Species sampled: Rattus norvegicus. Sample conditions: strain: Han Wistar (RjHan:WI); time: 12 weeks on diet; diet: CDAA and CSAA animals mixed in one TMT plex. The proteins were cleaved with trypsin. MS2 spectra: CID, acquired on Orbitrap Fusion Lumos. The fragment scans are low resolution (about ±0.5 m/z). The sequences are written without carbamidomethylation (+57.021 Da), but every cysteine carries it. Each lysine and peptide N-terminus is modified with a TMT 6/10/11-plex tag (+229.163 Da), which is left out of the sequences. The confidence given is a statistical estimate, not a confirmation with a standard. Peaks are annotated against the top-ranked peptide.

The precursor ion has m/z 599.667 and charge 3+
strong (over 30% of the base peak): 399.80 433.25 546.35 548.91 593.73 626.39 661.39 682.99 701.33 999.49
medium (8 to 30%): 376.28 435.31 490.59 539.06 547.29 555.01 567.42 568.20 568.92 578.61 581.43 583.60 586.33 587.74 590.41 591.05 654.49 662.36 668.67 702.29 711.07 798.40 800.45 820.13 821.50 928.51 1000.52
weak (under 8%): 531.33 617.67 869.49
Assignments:
ion	m/z
y1	376.28
y5²⁺	399.80
y2	433.25
y6²⁺	435.31
y3	546.35
y3 M+1	547.29
y8²⁺	548.91
b8²⁺	568.92
b3	586.33
parent-H2O³⁺	593.73
b9²⁺	626.39
y4	661.39
y4 M+1	662.36
b10²⁺	682.99
b4	701.33
b4 M+1	702.29
y5	798.40
b5	800.45
y6	869.49
b6	928.51
b7	999.49
b7 M+1	1000.52
Top candidate: NLEDVQAHDLGK
How sure: 99%
Mods: only the fixed ones; Elemental formula: C72[13C]8H131N19[15N]2O25; Share of listed intensity explained: 75%; Cleavages seen: 9 of 11; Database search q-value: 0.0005; Specificity: one end was not made by the enzyme; Residues whose order the peaks leave open: N1-E3